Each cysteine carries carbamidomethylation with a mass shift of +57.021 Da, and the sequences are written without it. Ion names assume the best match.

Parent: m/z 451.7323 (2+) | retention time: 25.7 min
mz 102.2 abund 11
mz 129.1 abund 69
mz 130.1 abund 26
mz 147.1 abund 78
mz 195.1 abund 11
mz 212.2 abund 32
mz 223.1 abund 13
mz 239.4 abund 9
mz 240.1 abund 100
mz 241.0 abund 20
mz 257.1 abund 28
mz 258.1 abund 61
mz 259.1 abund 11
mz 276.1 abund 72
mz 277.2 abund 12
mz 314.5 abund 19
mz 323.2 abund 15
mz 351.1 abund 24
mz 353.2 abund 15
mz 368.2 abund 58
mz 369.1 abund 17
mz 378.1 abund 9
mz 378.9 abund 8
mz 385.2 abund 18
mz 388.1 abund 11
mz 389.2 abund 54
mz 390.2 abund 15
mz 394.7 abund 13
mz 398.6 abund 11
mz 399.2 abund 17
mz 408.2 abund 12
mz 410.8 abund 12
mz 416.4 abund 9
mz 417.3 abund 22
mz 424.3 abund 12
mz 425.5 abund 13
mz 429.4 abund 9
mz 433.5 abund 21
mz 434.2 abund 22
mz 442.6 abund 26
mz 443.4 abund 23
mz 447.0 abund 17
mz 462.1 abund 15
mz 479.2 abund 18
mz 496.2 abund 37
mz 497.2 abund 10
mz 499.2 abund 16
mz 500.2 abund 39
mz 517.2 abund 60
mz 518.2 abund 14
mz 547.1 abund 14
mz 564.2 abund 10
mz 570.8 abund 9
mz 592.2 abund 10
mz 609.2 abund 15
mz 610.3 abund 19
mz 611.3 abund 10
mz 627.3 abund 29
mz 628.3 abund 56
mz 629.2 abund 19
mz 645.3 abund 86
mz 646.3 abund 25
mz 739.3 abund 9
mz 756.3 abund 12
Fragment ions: 147.1 y1 +K | 276.1 y2 +E | 389.2 y3 +I | 517.2 y4 +Q | 645.3 y5 +Q | 323.2 y5++ | 258.1 b2 +EQ | 627.3 b5 +QQI | 756.3 b6 +E | 129.1 y1-H2O | 240.1 b2-H2O | 368.2 b3-H2O | 496.2 b4-H2O | 610.3 b5-NH3 | 739.3 b6-NH3 | 442.6 precursor-H2O++ | 390.2 y3 iso1 | 518.2 y4 iso1 | 611.3 b5-NH3 iso1 | 646.3 y5 iso1
Match: EQQQIEK
Confidence in the match: highly likely, 95%
Alternatives: n/a
Modifications: none; Monoisotopic mass: 901.4505 Da; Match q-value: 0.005; Source protein: Structural maintenance of chromosomes protein 1A (Smc1a, Q9CU62); Location: 276-282; Species: Mus musculus; Measured neutral mass: 901.450 Da; Order not fixed by the main ion series: E1-Q2

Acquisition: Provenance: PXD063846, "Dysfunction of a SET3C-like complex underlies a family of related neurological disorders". Origin (species): Mus musculus. Sample details: material: cells; treatment: bait: wild-type EGFP-ANKRD11. The protein sample was treated with trypsin for digestion. MS2 fragmentation method: HCD. Expect fragment mass errors of up to 0.5 m/z.